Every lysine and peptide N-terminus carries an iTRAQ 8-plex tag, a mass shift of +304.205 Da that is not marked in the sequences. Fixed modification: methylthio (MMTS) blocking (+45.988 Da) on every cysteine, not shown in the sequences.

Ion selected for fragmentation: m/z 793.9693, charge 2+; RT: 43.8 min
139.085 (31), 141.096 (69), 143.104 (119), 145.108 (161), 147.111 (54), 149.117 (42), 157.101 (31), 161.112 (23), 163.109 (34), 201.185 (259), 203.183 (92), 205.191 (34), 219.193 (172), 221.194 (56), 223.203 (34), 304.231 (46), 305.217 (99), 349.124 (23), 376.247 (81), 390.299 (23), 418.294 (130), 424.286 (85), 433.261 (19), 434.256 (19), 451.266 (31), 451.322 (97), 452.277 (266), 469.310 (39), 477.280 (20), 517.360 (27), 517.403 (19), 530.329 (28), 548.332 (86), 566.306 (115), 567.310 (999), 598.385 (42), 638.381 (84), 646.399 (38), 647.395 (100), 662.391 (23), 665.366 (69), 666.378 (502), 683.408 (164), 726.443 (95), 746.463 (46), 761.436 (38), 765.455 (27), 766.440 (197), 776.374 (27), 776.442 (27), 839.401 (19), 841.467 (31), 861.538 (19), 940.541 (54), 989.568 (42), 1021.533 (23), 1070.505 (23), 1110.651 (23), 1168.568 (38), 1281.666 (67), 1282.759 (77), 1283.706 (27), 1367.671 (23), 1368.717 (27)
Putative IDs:
- ATAVVDGAFK: fairly confident
Theoretical neutral mass: 1585.9289 Da
Mass error: -3.1 ppm
Backbone bonds with an ion: 8 of 9
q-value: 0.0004
Protein: Peroxiredoxin-2 (PRDX2, P32119)
Residues: 17-26
Organism: Homo sapiens
Observed mass: 1585.924 Da
Order taken from the database: G7-A8
Ions assigned:
| m/z | ion |
|---|---|
| 376.247 | b1 |
| 451.322 | y1 |
| 530.329 | b3-H2O |
| 548.332 | b3 |
| 598.385 | y2 |
| 647.395 | b4 |
| 726.443 | y4 |
| 746.463 | b5 |
| 841.467 | y5 |
| 940.541 | y6 |
| 989.568 | b8 |
| 1110.651 | y8 |

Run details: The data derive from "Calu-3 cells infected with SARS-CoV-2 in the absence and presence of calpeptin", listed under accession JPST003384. Sample source (organism): Homo sapiens. The sample: strain: Calu-3; material: cells. Digestion enzyme: trypsin. Data were collected on TripleTOF 5600.